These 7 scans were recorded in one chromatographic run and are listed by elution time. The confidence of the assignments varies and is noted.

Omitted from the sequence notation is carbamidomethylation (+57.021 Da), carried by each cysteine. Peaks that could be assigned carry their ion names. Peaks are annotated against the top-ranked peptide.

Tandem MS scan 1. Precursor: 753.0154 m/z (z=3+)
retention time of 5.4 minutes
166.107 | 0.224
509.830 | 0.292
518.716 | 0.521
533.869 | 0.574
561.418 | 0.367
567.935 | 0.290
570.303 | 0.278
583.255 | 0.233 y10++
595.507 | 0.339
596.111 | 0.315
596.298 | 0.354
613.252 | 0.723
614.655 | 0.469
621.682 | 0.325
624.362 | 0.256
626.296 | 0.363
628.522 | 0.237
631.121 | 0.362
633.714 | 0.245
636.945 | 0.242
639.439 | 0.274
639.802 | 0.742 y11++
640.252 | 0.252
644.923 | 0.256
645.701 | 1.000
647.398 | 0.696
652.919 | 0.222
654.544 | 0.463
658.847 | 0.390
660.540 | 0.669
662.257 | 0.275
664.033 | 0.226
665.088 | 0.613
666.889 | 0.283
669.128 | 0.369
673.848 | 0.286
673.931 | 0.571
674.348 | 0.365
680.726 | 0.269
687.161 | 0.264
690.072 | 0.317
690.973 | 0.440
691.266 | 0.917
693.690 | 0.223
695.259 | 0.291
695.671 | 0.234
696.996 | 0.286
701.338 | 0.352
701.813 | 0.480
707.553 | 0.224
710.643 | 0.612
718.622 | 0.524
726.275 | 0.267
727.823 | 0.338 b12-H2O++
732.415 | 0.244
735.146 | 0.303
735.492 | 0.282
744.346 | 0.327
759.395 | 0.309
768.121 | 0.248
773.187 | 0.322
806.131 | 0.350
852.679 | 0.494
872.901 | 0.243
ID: WPDGSLHWLEINGSLTHDR with an aluminium ion in place of three protons (+23.958 Da); the site is not settled, probability 40%; else SCDM(+15.99)VFGPANLGEDAIKNFR, probability 10%
Another sequence also explains some of the peaks.

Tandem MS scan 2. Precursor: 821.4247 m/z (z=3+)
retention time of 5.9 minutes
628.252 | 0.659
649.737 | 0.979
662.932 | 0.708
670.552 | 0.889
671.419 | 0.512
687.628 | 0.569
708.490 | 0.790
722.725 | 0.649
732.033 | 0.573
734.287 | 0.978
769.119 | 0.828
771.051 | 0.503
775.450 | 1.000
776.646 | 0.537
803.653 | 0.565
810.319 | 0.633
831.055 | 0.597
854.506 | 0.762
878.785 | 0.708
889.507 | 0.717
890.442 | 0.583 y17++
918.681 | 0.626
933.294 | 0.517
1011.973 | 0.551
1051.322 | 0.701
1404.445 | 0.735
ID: MN(+0.98)PLLILTFVAAALAAPFDDDDK, probability 30%; else MNPLLILTFVAAALAAPFDDDDK picked at isotope +1, probability 10%
The 1 Da shift has two readings: isotope or deamidation.

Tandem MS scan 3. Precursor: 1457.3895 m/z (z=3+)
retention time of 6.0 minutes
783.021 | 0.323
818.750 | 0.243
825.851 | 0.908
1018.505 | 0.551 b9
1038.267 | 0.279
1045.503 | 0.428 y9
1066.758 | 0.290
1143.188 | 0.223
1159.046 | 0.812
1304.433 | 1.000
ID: EVFGVLEPFNIRMICYGASSHNLCFLVP(+15.99)GEDAEQVVQK picked at isotope +1, probability 15%; else EVFGVLEPFNIRM(+15.99)ICYGASSHNLCFLVPGEDAEQVVQK picked at isotope +1, probability 15%
The peaks do not settle the modification site.

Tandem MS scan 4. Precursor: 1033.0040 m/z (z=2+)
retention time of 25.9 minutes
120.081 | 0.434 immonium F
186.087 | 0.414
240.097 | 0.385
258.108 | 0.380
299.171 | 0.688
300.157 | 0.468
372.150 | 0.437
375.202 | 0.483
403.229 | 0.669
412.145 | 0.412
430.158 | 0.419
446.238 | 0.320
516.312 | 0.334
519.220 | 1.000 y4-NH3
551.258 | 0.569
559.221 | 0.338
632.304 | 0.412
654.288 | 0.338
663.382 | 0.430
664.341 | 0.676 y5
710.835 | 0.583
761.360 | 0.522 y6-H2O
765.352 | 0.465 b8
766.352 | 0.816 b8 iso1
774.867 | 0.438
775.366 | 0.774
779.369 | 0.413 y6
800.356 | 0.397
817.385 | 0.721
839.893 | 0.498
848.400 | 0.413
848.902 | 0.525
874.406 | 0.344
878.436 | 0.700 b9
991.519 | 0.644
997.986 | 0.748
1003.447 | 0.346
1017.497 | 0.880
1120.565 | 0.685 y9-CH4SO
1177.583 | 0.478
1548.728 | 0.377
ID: GSSFDIASIYELDKVM(+15.99)DR picked at isotope +3, probability 25%; else IGQFMYGYYPSQLRWR, probability 15%
Another sequence also explains some of the peaks.

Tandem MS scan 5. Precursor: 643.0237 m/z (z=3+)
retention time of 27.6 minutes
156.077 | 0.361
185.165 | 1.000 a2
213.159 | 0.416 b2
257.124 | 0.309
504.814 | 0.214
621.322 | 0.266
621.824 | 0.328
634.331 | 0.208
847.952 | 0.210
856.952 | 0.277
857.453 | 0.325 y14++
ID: LVLCGGKVYYDLLEKR picked at isotope +1, probability 60%

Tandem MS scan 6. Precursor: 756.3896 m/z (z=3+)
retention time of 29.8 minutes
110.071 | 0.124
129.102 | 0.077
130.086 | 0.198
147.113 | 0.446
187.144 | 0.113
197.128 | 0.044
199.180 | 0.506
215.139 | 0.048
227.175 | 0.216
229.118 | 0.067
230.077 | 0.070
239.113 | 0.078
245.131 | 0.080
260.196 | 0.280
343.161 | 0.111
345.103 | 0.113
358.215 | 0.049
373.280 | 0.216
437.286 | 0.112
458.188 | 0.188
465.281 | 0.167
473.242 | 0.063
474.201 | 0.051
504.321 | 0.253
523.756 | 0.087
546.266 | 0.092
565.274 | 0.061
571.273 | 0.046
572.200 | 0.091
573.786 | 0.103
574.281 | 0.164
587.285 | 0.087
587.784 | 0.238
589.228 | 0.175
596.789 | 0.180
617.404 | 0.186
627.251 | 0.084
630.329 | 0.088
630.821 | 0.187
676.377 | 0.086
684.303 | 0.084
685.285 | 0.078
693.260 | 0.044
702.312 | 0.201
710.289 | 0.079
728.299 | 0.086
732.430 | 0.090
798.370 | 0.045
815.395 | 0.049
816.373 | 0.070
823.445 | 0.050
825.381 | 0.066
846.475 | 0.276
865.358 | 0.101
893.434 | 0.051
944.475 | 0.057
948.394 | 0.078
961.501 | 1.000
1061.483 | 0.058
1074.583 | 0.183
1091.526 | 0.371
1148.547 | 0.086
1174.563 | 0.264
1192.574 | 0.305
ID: no confident match

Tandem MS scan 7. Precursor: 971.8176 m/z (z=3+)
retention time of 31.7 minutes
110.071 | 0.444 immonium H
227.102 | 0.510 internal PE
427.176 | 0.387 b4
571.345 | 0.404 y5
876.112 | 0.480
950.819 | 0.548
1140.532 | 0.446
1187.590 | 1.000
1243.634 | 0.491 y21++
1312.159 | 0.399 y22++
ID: AAM(+15.99)HLDTVFSFCDRDLVTVFPEVVK picked at isotope +1, probability 60%

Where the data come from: Sample conditions: material: biological traces on historical clothing; extract: SDS-PAGE single band, trypsin digest. The proteins had been digested by trypsin. Measured on Orbitrap Astral.